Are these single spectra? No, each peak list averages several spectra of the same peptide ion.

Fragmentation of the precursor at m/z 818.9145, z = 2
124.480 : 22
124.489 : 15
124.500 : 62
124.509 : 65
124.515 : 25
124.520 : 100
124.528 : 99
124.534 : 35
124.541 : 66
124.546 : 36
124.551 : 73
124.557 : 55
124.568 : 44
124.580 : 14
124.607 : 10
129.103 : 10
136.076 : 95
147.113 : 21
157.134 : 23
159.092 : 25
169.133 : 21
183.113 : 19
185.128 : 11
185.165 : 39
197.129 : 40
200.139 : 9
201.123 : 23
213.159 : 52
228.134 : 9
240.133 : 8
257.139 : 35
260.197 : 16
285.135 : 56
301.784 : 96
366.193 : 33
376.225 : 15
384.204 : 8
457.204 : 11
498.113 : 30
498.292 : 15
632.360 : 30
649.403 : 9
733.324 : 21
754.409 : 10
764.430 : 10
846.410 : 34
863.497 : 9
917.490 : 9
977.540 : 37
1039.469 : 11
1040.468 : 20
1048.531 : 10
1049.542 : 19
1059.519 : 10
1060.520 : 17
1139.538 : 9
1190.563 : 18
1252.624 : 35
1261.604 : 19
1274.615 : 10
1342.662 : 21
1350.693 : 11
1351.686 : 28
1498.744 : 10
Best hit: VSLIHVDVNYSDLY [90%]
Mods: none | Calculated monoisotopic mass: 1635.8144 Da | Share of listed intensity explained: 10% | Bond coverage: 5 of 13 | Source protein: Universal stress protein A (uspA, P0AED0) | Order taken from the database: V1-V6, Y10-D12, L13-Y14
Matched peaks: Imm-Y = 136.076, b6 = 649.403, b7 = 764.430, b8 = 863.497, b9 = 977.540, b12 = 1342.662
Likely also present: VLYAMNVLGNDWNK (2+), giving y1 = 147.113, b2 = 213.159, b3 = 376.225, y6 = 733.324, y7 = 846.410, y9 = 1059.519, y10 = 1190.563, y11 = 1261.604

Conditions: Sample source (organism): Escherichia coli. Note that fragmentation was by HCD.